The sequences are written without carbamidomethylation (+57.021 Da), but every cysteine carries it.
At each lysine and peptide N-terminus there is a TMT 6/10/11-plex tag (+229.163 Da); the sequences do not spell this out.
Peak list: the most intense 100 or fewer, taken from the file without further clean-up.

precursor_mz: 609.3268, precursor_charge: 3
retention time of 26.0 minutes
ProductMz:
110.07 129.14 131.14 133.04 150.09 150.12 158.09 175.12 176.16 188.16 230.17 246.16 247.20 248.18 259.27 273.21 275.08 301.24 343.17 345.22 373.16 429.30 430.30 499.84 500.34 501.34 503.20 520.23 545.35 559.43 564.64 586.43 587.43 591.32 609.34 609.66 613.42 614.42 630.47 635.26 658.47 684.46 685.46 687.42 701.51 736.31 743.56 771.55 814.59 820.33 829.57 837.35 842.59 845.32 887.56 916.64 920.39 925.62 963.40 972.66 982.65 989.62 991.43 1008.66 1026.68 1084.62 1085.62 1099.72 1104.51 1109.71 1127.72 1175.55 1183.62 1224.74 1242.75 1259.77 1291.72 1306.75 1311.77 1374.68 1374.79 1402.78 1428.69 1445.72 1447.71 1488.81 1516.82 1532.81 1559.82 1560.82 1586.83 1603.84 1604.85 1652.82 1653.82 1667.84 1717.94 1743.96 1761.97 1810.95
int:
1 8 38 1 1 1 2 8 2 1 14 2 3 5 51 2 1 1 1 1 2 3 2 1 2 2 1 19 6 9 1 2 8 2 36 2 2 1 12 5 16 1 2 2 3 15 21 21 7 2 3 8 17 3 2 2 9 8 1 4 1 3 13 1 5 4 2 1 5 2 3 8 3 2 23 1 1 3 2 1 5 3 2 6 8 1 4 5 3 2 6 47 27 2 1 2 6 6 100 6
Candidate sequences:
1. KALAM[+15.9949]TTDCNAR	very strong, 99%
Chemical formula: C69[13C]8H134N20[15N]2O24S2
Share of listed intensity explained: 44%
Species: Bacillus subtilis
Precursor neutral mass: 1824.959 Da
Stretches of unproven order: C9-N10
Identified fragments:
tag reporter	131.14
b8-64	1242.75
b3	771.55
a3	743.56
y4	520.23
b4	842.59
b2	658.47
y6	736.31
whole tag	230.17
y9-64	991.43
a2	630.47
a1	559.43
y8-64	920.39
y1	175.12
y7	837.35
b5-64	925.62
b1	587.43
tag reporter	129.14
y11-64	1175.55
a4	814.59
y5	635.26
b6-64	1026.68
y10-64	1104.51
b10-64	1516.82
b7-64	1127.72
b9-64	1402.78
b8	1306.75
b5	989.62
y1-17	158.09
y7-17	820.33
y2	246.16
y3-17	343.17
C(cam) immonium	133.04
y4-17	503.20

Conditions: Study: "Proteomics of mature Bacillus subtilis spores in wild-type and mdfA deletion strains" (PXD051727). The sample derives from Bacillus subtilis PY79. Sample details: strain: PY79; material: mature spores; extract: high pH reversed-phase peptide fraction; fraction: 6. Digestion of the proteins employed trypsin. MS used: Orbitrap Fusion.